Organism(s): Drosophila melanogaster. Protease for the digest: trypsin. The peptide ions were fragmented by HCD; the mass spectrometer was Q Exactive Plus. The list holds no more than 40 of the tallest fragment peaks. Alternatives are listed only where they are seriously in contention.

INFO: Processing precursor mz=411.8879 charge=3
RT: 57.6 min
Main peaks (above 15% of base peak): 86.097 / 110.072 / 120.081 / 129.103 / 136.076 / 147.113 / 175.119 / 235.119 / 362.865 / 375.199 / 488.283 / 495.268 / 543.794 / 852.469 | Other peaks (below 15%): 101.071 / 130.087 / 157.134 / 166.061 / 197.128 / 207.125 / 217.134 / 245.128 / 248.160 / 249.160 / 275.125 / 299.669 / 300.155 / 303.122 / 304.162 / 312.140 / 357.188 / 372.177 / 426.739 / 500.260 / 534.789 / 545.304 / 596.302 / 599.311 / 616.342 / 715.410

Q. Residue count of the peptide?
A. It has 10 residues.

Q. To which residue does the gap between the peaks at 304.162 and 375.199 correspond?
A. The distance between the peaks is 71.037, which fits the residue mass of alanine (A), 71.037.

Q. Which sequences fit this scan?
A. FPHHVQIAER, probability 0.99

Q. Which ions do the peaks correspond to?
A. 175.119 y1, 304.162 y2, 375.199 y3, 488.283 y4, 616.342 y5, 715.410 y6, 852.469 y7, 426.739 y7^2, 495.268 y8^2, 543.794 y9^2, 362.865 y9^3, 245.128 b2, 357.188 y3-H2O, 599.311 y5-NH3, 299.669 y5-H2O^2, 534.789 y9-H2O^2, 217.134 a2, 207.125 PH-CO internal, 235.119 PH internal, 275.125 HH internal, 372.177 PHH internal, 86.097 imm. L/I, 101.071 imm. Q, 110.072 imm. H, 120.081 imm. F